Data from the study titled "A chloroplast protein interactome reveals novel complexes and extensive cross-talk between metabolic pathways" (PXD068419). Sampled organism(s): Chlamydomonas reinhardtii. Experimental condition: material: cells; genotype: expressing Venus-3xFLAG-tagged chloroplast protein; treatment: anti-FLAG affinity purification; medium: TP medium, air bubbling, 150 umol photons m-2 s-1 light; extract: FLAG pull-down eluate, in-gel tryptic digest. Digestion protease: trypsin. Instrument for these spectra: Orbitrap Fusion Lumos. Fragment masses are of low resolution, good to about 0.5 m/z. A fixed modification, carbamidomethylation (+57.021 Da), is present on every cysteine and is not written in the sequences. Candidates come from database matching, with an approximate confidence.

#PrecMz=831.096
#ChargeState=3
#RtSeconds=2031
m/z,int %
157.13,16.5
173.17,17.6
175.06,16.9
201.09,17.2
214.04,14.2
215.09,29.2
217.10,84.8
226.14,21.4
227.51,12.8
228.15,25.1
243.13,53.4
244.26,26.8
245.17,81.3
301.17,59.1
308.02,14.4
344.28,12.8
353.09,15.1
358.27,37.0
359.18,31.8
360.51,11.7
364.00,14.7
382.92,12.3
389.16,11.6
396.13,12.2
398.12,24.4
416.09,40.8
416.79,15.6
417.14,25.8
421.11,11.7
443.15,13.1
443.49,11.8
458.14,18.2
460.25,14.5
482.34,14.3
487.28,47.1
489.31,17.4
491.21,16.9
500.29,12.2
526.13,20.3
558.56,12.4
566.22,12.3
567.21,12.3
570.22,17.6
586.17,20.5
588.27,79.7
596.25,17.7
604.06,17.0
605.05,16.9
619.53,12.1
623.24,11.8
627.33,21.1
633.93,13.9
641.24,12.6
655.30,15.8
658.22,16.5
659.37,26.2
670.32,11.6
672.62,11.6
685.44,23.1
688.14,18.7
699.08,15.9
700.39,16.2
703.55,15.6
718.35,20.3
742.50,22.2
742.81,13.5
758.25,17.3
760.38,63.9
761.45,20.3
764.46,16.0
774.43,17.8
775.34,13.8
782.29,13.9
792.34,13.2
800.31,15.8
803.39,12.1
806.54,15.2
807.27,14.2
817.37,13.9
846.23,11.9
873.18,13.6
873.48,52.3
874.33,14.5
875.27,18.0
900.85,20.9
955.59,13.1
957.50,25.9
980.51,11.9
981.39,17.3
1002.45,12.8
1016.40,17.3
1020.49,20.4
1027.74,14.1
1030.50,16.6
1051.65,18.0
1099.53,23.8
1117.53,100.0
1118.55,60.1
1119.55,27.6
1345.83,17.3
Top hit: IELSGM[Oxidation]AQTSINLPFITATADGPK (99%)
PTMs: oxidation on M6
Chemical formula: C109H179N27O37S
Calculated monoisotopic mass: 2490.2676 Da
Measured neutral mass: 2490.266 Da
Residues whose order the peaks leave open: I1-E2, L3-S4, M6-A7, Q8-L13, G22-K24
Peak labels:
* 1117.53 = y11
* 588.27 = y6
* 760.38 = y8
* 1118.55 = y11 M+1
* 301.17 = y3
* 243.13 = b2
* 873.48 = y9
* 487.28 = y5
* 416.09 = y4
* 215.09 = a2
* 659.37 = y7
* 1099.53 = y11-H2O
* 1020.49 = y10
* 718.35 = b7
* 761.45 = y8 M+1
* 688.14 = b13²⁺
* 874.33 = y9 M+1
* 443.15 = b4
* 500.29 = b5